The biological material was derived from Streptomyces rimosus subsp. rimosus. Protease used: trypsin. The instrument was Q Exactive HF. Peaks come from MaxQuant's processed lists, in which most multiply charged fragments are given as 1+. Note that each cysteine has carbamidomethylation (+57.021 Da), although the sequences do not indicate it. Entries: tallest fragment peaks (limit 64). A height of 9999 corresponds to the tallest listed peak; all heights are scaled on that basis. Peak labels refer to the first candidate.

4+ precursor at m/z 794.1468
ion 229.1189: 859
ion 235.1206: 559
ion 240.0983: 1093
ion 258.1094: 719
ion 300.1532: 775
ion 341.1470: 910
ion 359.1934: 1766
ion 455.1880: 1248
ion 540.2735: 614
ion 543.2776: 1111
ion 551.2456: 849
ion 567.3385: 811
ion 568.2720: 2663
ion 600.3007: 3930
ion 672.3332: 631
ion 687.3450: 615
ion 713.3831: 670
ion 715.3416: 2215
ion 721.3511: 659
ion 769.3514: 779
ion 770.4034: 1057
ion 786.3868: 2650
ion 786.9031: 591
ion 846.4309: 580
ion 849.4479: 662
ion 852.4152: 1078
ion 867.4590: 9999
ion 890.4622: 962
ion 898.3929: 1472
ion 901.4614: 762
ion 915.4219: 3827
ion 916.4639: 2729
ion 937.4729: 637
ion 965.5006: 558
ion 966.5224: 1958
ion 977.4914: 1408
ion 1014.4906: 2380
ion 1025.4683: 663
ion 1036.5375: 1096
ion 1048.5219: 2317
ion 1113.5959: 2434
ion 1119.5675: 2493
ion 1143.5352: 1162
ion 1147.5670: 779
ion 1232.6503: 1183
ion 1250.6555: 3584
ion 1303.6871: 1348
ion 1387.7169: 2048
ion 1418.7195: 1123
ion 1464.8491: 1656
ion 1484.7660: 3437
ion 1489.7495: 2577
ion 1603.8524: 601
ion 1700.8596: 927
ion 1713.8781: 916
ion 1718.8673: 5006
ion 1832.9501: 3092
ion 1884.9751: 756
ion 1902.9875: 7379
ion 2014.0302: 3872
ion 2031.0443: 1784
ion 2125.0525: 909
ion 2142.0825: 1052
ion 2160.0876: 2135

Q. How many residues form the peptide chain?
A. The peptide is 29 residues long.

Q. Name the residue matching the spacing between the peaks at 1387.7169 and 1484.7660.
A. With a residue mass of 97.0528, proline (P) matches the gap of 97.0491.

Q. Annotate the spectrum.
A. 229.1189 int. EV, 235.1206 int. PH, 240.0983 int. EQ-18, 258.1094 int. EQ, 300.1532 int. AEV, 341.1470 b3, 359.1934 y3, 455.1880 b4, 543.2776 y5, 551.2456 b5-17, 568.2720 b5, 600.3007 y6, 672.3332 int. PENIFA, 687.3450 a6, 713.3831 y7, 715.3416 b6, 769.3514 b7-17, 770.4034 y8, 849.4479 y9-18, 867.4590 y9, 898.3929 b8-17, 915.4219 b8, 966.5224 y10, 1014.4906 b9, 1113.5959 y11, 1143.5352 b10, 1232.6503 y12-18, 1250.6555 y12, 1387.7169 y13, 1484.7660 y14, 1700.8596 y16-18, 1718.8673 y16, 1884.9751 y18-18, 1902.9875 y18, 2014.0302 y19-17, 2031.0443 y19, 2142.0825 y20-18, 2160.0876 y20

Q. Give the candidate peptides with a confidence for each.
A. NPENIFAEVEQAIFSPHHFVPGIGPSPDK
Posterior probability: 0.99